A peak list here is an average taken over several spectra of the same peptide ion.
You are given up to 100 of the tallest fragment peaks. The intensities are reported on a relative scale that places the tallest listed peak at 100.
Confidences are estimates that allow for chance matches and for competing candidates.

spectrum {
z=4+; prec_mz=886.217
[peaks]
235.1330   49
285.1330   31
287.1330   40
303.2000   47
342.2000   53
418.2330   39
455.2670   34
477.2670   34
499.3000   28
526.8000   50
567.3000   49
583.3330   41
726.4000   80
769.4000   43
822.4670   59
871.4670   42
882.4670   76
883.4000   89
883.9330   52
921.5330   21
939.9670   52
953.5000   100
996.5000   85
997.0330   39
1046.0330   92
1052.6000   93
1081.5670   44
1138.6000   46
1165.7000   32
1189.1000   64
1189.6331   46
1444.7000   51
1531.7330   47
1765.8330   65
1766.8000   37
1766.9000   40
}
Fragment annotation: 287.1330 internal TNA, 418.2330 y3, 455.2670 b4, 583.3330 b5, 769.4000 b7, 871.4670 y7, 882.4670 b8, 883.4000 y15^2, 939.9670 y16^2, 953.5000 b9, 996.5000 y17^2, 997.0330 b19-H2O^2, 1046.0330 y18^2, 1052.6000 b10, 1081.5670 y19^2, 1138.6000 y20^2, 1165.7000 b11, 1189.1000 y21^2, 1444.7000 y12, 1531.7330 y13, 1765.8330 y15
Shortlist:
- MPIIQDALAVLTNAVIIPHSGWENSPLQDDRK | fairly high, 85%
- PMIIQDALAVLTNAVIIPHSGWENSPLQDDRK | very low, 15%
The order of two neighbouring residues is in doubt.
PTMs: none
Elemental formula: C157H253N43O48S
Monoisotopic mass: 3540.8399 Da
Order not shown by the fragments: M1-I4, D6-A7, P18-H19, G21-S25, P26-D29, D30-K32

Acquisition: The material is from Rattus norvegicus. Tandem mass spectra were obtained by CID.